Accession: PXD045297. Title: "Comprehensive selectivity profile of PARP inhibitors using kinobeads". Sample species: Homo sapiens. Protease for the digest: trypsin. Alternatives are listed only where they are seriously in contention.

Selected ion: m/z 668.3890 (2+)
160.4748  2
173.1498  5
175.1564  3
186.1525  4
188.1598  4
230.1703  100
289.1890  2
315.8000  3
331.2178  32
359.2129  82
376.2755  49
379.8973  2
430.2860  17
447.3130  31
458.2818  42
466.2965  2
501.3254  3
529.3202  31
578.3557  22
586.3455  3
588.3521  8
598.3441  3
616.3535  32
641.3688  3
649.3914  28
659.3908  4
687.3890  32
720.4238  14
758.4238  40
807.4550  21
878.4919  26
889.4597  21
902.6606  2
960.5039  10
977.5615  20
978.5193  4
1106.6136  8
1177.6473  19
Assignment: (+229.16)-EVQTC(+57.02)LK(+229.16)
Estimated probability: 0.85
Alternative assignments: -
Modified residues: a TMT 6/10/11-plex tag on the N-terminus, carbamidomethylation on C5 and a TMT 6/10/11-plex tag on K7
Chemical formula: C52[13C]8H104N12[15N]2O17S
Theoretical neutral mass: 1334.7634 Da
Precursor mass error: +0.1 ppm
Bond coverage: 5 of 6
Protein: TIMELESS-interacting protein (TIPIN, Q9BVW5)
Organism: Homo sapiens
Stretches of unproven order: C5-L6
Fragment assignments:
230.17: whole tag
331.22: a1
359.21: b1
376.28: y1
430.29: a2
458.28: b2
586.35: b3
649.39: y3
659.39: precursor-H2O(2+)
687.39: b4
878.49: y5
960.50: b6
977.56: y6